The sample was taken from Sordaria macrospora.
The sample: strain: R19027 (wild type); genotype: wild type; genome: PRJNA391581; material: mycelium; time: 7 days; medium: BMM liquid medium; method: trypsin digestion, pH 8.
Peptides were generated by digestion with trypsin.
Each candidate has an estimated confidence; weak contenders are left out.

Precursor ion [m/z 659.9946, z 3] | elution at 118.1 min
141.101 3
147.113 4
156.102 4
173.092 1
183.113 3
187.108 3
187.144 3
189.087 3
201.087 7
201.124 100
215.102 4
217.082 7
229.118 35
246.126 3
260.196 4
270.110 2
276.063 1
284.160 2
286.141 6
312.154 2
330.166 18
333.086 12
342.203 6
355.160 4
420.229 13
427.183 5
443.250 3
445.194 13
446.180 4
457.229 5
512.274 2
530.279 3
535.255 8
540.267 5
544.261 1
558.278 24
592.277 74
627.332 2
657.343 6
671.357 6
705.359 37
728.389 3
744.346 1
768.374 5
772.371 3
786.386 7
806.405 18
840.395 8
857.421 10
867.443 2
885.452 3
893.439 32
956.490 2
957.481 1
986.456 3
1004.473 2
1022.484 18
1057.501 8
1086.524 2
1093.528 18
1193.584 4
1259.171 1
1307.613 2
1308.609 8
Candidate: DITDLLDVAESTLGDC(cam)IK
Match confidence: secure, 99%
Theoretical neutral mass: 1976.9612 Da; Precursor error: +0.4 ppm; Matched intensity: 85%; Bonds covered: 16 of 17; Source protein: IMP-specific 5'-nucleotidase 1 (SMACR_05391, A0A8S8ZNF0); Residues: 269-286; Taxon: Sordaria macrospora; Precursor neutral mass: 1976.962 Da
Identified fragments:
mz,ion
147.113,y1
173.092,internal AE-CO
187.108,internal DV-CO
189.087,internal ST
201.087,internal AE
201.124,a2
215.102,internal DV
217.082,internal TD
229.118,b2
260.196,y2
276.063,internal DC(cam)
286.141,internal DVA
312.154,b3-H2O
330.166,b3
333.086,internal GDC(cam)
342.203,internal DLL
420.229,y3
427.183,b4-H2O
443.250,internal ITDL
445.194,b4
457.229,internal DLLD
530.279,a5
535.255,y4
540.267,b5-H2O
558.278,b5
592.277,y5
671.357,b6
705.359,y6
768.374,b7-H2O
786.386,b7
806.405,y7
867.443,b8-H2O
885.452,b8
893.439,y8
956.490,b9
1004.473,y9-H2O
1022.484,y9
1093.528,y10
1307.613,y12